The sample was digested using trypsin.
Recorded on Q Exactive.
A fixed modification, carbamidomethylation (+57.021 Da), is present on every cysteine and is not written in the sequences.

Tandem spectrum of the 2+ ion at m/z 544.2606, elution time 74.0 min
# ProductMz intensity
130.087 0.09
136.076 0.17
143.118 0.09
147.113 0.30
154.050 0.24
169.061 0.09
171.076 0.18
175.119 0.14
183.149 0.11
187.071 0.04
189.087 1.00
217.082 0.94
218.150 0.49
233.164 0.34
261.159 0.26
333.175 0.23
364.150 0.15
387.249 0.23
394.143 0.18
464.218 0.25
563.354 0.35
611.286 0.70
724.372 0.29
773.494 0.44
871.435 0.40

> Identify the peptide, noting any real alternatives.
SEFLFMDAK 99%

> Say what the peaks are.
130.087 = y1-NH3, 147.113 = y1, 187.071 = internal DA, 189.087 = a2, 217.082 = b2, 218.150 = y2, 233.164 = internal FL-CO, 261.159 = internal FL, 333.175 = y3, 364.150 = b3, 394.143 = internal FMD, 464.218 = y4, 611.286 = y5, 724.372 = y6, 871.435 = y7

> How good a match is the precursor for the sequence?
Calculation gives m/z 544.2601, hence an error of +1.0 ppm.